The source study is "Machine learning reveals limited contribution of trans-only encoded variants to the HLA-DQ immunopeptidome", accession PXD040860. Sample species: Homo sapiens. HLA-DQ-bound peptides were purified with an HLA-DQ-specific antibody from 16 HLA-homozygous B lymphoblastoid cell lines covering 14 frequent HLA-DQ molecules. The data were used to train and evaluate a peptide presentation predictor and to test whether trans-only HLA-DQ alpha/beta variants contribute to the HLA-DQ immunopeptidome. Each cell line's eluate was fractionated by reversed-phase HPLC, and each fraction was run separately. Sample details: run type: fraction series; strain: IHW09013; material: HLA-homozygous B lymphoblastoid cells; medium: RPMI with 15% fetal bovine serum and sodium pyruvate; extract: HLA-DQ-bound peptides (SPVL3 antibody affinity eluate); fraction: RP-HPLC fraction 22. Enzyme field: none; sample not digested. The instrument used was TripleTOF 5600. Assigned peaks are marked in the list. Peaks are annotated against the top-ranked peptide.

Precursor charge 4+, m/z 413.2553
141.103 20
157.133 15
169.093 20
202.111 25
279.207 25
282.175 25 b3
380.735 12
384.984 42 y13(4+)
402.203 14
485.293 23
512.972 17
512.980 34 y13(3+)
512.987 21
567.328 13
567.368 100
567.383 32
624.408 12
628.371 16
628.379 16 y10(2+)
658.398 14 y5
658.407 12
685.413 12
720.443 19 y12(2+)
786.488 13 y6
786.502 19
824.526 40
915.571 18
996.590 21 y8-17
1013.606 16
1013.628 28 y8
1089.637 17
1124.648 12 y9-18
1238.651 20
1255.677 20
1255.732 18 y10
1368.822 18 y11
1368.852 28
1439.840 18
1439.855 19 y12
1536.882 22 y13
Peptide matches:
  LPALLENLKLRKQN (prob. 99%)
Monoisotopic mass: 1648.9988 Da | Mass error: -4.1 ppm | Explained intensity: 34% | Bond coverage: 7 of 13 | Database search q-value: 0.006 | Protein match: Transferrin receptor protein 1 (TFRC, P02786) | Position in protein: 709-722 | Species: Homo sapiens | Precursor neutral mass: 1648.992 Da | Stretches of unproven order: L5-E6, N7-L8, L10-N14